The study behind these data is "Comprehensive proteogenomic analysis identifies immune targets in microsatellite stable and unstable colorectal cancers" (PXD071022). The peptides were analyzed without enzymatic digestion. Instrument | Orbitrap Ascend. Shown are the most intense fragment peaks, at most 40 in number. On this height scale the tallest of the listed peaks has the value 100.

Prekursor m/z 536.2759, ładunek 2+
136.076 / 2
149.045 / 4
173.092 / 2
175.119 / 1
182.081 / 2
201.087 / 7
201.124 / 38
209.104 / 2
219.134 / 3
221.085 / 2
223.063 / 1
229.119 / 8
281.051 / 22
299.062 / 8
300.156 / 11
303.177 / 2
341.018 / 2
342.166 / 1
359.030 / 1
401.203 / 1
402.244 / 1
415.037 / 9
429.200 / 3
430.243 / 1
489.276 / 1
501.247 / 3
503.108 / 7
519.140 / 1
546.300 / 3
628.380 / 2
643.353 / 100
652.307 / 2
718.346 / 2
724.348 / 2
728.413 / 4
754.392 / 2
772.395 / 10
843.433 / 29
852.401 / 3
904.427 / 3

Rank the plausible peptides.
DIAEPGSVAGR, probability 0.99

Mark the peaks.
175.12 -> y1; 303.18 -> y3; 402.24 -> y4; 489.28 -> y5; 546.30 -> y6; 643.35 -> y7; 772.40 -> y8; 843.43 -> y9; 229.12 -> b2; 300.16 -> b3; 429.20 -> b4; 754.39 -> y8-H2O; 201.12 -> a2; 401.20 -> a4; 173.09 -> int. AE-CO; 201.09 -> int. AE

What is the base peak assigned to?
The peak at m/z 643.353 belongs to y7, i.e. the last 7 residues (PGSVAGR), charge 1+.

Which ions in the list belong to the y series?
y1, y3, y4, y5, y6, y7, y8 and y9.

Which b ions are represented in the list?
b2, b3 and b4.

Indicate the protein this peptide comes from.
Sedoheptulokinase (SHPK, Q9UHJ6), residues 229 to 239.